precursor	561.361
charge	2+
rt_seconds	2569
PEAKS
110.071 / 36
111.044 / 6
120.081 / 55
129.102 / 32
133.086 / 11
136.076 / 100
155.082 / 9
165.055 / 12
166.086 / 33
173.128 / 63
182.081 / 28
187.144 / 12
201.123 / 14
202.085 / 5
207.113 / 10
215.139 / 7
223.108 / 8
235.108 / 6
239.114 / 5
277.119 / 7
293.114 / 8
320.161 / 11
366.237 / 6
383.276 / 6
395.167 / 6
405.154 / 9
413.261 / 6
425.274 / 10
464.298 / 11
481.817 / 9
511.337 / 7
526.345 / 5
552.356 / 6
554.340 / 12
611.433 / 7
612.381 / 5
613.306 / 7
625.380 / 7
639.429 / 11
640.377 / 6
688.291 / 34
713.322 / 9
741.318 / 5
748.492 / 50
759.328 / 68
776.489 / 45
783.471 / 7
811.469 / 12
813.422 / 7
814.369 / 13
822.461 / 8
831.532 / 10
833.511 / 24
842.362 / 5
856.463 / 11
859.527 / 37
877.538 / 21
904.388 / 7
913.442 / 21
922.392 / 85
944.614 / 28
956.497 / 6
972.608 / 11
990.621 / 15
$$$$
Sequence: KQRILHTLL, 0.99
Modifications: none | Intensity explained: 22% | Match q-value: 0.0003 | Protein: Nuclear pore complex protein Nup93 (NUP93, Q8N1F7) | Species: Homo sapiens | Order not fixed by the main ion series: K1-R3
Peak assignments: immonium H (110.071), b3 (413.261), b4 (526.345), p-H2O^2+ (552.356), a5 (611.433), b5 (639.429), a6 (748.492), b6 (776.489), b7-H2O (859.527), b7 (877.538), b8-H2O (972.608), b8 (990.621)

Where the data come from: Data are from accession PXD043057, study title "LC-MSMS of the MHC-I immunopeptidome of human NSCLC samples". Sample source (organism): Homo sapiens. Sample details: material: lung tumor tissue; clinical group: non-small cell lung carcinoma; extract: MHC class I immunoprecipitation (W6/32), eluted peptides. The workflow contained no protease digestion step. The instrument in this experiment was orbitrap.